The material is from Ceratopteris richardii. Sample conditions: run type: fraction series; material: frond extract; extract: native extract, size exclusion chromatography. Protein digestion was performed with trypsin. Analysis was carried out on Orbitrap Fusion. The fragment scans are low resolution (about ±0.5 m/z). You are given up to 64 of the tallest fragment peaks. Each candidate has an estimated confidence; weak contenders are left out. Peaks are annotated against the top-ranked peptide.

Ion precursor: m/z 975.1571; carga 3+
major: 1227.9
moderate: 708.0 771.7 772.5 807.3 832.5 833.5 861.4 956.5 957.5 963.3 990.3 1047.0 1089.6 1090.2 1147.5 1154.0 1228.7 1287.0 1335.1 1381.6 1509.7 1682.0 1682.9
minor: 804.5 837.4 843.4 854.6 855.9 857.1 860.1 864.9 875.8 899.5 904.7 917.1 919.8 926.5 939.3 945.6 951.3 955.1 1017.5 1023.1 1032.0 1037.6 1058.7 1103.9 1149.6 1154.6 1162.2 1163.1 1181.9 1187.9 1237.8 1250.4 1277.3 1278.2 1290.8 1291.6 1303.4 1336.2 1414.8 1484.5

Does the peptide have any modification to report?
None.

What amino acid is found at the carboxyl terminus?
The residue is histidine (H).

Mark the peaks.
{"y9": 945.6, "y11 +SD": 1147.5, "y14 +PGL": 1414.8, "y14++": 708.0, "y16++ +MK": 837.4, "y19++ +EPY": 1032.0, "y20++ +D": 1089.6, "y21++ +E": 1154.0, "y22++ +F": 1227.9, "y23++ +V": 1277.3, "y24++ +D": 1335.1, "b8": 861.4, "b11 +EPY": 1250.4, "b12 +M": 1381.6, "b13 +K": 1509.7, "b19++": 1047.0, "b22++ +PNA": 1187.9, "b24++ +VV": 1287.0, "y19-H2O++": 1023.1, "b8-H2O": 843.4, "b19-H2O++": 1037.6, "y8 or b15++": 832.5, "b9 or b18++": 990.3}

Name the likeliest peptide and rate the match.
  AALDVFEDEPYMKPGLSDLPNAVVVPH: firm, 99%

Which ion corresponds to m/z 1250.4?
The identity of the m/z 1250.4 peak is b11: the first 11 residues (AALDVFEDEPY), charge 1+.